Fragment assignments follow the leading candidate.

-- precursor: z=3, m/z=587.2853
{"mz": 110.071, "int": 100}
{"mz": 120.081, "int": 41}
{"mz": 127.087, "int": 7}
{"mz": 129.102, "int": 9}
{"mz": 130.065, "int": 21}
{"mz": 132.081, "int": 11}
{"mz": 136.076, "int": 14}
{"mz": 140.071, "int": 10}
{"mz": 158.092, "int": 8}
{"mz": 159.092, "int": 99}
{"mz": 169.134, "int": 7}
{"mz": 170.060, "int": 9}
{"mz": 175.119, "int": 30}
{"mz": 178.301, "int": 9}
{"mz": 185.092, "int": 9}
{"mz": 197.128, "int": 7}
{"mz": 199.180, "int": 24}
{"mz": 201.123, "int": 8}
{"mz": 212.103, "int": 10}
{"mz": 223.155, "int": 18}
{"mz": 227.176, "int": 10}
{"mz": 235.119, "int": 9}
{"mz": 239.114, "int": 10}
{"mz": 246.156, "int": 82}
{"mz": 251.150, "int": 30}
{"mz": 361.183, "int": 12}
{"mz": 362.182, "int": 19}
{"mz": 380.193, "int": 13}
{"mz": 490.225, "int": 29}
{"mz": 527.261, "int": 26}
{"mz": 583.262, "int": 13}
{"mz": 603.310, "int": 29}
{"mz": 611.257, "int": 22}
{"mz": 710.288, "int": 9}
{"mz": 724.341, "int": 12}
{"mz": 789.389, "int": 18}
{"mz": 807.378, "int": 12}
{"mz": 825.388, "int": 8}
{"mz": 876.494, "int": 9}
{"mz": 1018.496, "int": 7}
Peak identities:
110.071 Imm-H
120.081 Imm-F
158.092 y1-NH3
159.092 Imm-W
175.119 y1
223.155 internal HL-CO
246.156 y2
251.150 internal HL
361.183 y3
490.225 y4
603.310 y5
611.257 b5-H2O
724.341 b6-H2O
789.389 y6
825.388 b7-H2O
1018.496 y8
Proposed sequence: ETFNHLTQWLEDAR
ID confidence: near certain, 99%
Alternatives: none
PTMs: none; Formula: C78H114N22O25; Monoisotopic mass: 1758.8325 Da; Share of listed intensity explained: 66%; Backbone bonds with an ion: 7 of 13; Taxon: Scylla paramamosain; Precursor neutral mass: 1758.834 Da

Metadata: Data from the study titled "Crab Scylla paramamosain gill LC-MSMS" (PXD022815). Source organism: Scylla paramamosain. Digestion: trypsin. Spectra were acquired by HCD fragmentation; the instrument was Orbitrap Fusion Lumos.